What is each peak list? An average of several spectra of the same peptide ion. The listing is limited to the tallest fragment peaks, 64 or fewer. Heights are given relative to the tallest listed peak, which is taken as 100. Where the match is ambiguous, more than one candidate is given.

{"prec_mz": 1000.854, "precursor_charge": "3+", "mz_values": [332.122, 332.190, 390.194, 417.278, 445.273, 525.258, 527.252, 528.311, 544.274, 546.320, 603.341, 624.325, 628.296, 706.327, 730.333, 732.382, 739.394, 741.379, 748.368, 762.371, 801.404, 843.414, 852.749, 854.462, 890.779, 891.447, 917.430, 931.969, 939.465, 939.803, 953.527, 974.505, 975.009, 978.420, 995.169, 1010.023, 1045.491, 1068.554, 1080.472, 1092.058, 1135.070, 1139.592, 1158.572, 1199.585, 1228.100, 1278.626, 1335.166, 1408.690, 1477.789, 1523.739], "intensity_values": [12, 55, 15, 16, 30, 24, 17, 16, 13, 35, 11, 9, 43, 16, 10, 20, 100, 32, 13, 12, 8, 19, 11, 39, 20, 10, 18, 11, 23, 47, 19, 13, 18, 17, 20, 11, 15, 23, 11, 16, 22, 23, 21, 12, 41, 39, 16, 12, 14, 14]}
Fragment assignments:
m/z 390.194: y3 +NEK
m/z 527.252: y4 +H
m/z 628.296: y5 +T
m/z 741.379: y6 +I
m/z 854.462: y7 +L
m/z 953.527: y8 +V
m/z 1068.554: y9 +D
m/z 1139.592: y10 +A
m/z 1477.789: y13 +PQL
m/z 739.394: y13^2+
m/z 974.505: y17^2+
m/z 1010.023: y18^2+ +A
m/z 1135.070: y20^2+ +SY
m/z 1199.585: y21^2+ +E
m/z 1228.100: y22^2+ +G
m/z 1278.626: y23^2+ +T
m/z 1335.166: y24^2+ +L
m/z 1408.690: y25^2+ +F
m/z 939.465: y25^3+
m/z 332.190: b3 +ALF
m/z 445.273: b4 +L
m/z 546.320: b5 +T
m/z 603.341: b6 +G
m/z 732.382: b7 +E
m/z 1523.739: b14
m/z 762.371: b14^2+
m/z 528.311: b5-18
m/z 801.404: b8-18
m/z 417.278: a4
m/z 995.169: parent-17^3+
m/z 525.258: internal PQLAD
m/z 624.325: internal PQLADV
m/z 939.803: y25^3+ iso1
m/z 975.009: y17^2+ iso1
Match: ALFLTGESYAGHYIPQLADVLITHNEK
Reliability: 0.99
Modifications: none | Monoisotopic mass: 2999.5393 Da | Explained intensity: 78%

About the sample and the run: The sample was taken from Zea mays. Fragmentation method: CID.